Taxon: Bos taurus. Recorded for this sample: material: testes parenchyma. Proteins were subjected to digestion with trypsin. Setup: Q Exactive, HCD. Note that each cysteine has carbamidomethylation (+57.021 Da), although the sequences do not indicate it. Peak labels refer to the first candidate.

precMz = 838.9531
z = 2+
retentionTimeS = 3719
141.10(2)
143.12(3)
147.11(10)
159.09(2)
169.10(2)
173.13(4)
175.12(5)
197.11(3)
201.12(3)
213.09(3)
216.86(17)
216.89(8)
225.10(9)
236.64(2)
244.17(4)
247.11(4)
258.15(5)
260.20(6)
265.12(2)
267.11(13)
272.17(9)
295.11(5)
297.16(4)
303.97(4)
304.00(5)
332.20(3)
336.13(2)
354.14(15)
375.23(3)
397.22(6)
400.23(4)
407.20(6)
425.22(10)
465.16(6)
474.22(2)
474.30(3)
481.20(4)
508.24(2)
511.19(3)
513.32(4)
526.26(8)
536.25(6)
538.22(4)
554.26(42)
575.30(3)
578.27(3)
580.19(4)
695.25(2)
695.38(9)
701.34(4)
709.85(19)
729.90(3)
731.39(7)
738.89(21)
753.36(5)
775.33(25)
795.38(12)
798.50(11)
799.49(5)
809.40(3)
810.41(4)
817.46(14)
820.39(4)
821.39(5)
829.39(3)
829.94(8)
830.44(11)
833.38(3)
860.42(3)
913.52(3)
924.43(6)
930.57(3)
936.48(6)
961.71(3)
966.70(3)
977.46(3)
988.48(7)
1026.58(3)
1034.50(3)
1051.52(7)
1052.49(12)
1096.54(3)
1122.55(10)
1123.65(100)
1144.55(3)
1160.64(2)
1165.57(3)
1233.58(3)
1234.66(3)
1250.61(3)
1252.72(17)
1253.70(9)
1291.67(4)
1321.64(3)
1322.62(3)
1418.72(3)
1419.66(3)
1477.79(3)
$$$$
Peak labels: 175.12 -> y1 | 272.17 -> y2 | 400.23 -> y3 | 513.32 -> y4 | 798.50 -> y7 | 913.52 -> y8 | 1026.58 -> y9 | 1123.65 -> y10 | 695.38 -> y12++ | 738.89 -> y13++ | 201.12 -> b2 | 425.22 -> b4 | 554.26 -> b5 | 1051.52 -> b10 | 526.26 -> b10++ | 729.90 -> y13-H2O++ | 407.20 -> b4-H2O | 536.25 -> b5-H2O | 173.13 -> a2 | 397.22 -> a4 | 829.94 -> prec-H2O++ | 830.44 -> prec-NH3++ | 197.11 -> internal SH-CO | 225.10 -> internal SH | 336.13 -> internal SHE-H2O | 354.14 -> internal SHE
Top hit: TVSHEPLDTALLQPR, 99%
Molecular formula: C73H121N21O24 | Calculated monoisotopic mass: 1675.8893 Da | Mass error: +1.4 ppm | Share of listed intensity explained: 45% | Protein: Ubiquitin like modifier activating enzyme 7 (UBA7, F6Q4D3) | Species: Bos taurus | Order not fixed by the main ion series: T1-V2, T9-A10
Apparently also in the isolation window: GLSPAQADSQFLENAK, charge 2, m/z 838.42; its peaks: 147.11 -> y1 | 258.15 -> b3 | 332.20 -> y3 | 1122.55 -> y10 | 1250.61 -> y11 | 1321.64 -> y12